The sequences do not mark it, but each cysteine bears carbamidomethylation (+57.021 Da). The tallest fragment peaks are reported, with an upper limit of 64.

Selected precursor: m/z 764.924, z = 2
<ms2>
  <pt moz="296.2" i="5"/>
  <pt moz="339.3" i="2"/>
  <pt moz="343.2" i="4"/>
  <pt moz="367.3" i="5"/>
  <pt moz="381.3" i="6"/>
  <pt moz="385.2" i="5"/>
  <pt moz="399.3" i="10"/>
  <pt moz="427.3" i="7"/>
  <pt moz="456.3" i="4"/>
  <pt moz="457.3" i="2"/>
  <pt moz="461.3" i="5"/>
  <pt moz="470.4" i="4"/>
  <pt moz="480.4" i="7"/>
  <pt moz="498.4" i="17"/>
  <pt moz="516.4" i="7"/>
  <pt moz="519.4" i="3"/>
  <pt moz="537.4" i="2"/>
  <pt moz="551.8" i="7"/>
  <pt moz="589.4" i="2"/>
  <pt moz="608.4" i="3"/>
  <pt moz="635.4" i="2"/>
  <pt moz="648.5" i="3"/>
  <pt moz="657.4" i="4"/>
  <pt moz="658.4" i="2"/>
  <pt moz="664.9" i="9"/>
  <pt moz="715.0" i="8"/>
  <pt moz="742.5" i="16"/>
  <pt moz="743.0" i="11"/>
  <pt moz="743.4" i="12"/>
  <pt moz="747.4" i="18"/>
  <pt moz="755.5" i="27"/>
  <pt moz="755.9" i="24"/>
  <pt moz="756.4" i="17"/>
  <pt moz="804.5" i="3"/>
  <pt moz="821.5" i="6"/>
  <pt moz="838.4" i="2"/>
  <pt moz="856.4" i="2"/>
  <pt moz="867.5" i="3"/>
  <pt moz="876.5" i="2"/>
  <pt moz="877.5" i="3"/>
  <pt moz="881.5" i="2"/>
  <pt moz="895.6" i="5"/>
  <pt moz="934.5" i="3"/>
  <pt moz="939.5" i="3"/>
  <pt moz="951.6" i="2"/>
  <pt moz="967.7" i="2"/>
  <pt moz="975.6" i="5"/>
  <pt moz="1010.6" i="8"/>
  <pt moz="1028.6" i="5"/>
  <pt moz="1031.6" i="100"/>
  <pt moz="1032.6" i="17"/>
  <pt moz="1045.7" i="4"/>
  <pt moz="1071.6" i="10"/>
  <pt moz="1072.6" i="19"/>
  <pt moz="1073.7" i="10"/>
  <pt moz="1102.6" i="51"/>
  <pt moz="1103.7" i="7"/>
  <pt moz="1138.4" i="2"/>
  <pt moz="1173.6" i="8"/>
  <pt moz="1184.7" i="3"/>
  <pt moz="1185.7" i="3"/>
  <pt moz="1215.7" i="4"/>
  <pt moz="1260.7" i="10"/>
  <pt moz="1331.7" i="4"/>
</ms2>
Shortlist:
1. VTLIAPIAM[+15.9949]EEGLR - 0.99
Modifications: oxidation on M9
Formula: C67H117N17O21S
Calculated mass: 1527.8331 Da
Bonds covered: 7 of 13
Protein match: Elongation factor Tu (tuf, A0A1E7YQP0)
Taxon: Acidithiobacillus caldus
Peak assignments: {"821.5": "y7+", "934.5": "y8+", "1031.6": "y9+", "516.4": "y9++", "1102.6": "y10+", "551.8": "y10++", "1215.7": "y11+", "608.4": "y11++", "664.9": "y12++", "427.3": "b4+", "498.4": "b5+", "1184.7": "b11+", "456.3": "y4-H2O+", "804.5": "y7-NH3+", "296.2": "b3-H2O+", "480.4": "b5-H2O+", "399.3": "a4+", "470.4": "a5+", "755.9": "p-H2O++", "1032.6": "y9+ M+1", "1103.7": "y10+ M+1", "1185.7": "b11+ M+1"}

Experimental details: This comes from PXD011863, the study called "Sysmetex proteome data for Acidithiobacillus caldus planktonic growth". The sample material stems from Acidithiobacillus caldus. Sample details: material: planktonic cells. The digesting enzyme was trypsin. Instrument of acquisition: LTQ Orbitrap Elite. Fragment tolerance: 0.5 m/z.